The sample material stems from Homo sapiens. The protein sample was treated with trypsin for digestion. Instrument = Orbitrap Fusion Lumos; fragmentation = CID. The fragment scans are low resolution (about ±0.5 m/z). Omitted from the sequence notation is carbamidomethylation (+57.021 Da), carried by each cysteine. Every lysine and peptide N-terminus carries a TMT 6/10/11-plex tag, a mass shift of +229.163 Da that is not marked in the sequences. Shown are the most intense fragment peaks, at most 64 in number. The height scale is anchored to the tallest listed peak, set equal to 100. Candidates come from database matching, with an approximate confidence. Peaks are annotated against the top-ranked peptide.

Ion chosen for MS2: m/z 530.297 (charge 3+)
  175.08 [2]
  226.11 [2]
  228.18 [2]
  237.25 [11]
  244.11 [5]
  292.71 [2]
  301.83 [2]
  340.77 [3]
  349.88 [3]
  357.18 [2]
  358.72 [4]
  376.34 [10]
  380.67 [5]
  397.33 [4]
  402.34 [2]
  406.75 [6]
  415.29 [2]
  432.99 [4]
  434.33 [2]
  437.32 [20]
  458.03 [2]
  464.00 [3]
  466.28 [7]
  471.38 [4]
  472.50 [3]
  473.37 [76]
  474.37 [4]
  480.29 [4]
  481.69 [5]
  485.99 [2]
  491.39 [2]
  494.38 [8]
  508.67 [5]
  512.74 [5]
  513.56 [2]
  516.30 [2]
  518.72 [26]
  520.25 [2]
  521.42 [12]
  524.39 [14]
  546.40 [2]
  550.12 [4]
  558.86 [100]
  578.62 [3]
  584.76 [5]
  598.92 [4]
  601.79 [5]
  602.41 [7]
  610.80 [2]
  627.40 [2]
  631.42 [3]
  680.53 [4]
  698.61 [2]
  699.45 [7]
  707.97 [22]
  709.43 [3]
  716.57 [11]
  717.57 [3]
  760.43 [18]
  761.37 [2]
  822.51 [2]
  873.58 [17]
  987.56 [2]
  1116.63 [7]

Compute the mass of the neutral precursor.
1587.869 Da; that is (m/z − 1.00728) times 3.

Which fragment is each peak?
376.34 = y1; 473.37 = y2; 237.25 = y2(2+); 602.41 = y3; 716.57 = y4; 471.38 = b3; 631.42 = b4; 760.43 = b5; 380.67 = b5(2+); 873.58 = b6; 437.32 = b6(2+); 987.56 = b7; 494.38 = b7(2+); 1116.63 = b8; 558.86 = b8(2+); 699.45 = y4-NH3; 524.39 = p-H2O(3+); 474.37 = y2 M+1; 717.57 = y4 M+1; 761.37 = b5 M+1

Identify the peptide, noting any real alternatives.
IGACELNEPK
Estimated probability: 99%

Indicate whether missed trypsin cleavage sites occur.
Missed sites: 0.

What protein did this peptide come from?
ATP-dependent RNA helicase DHX29 (DHX29, Q7Z478), residues 1056 to 1065.

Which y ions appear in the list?
y1, y2, y3 and y4.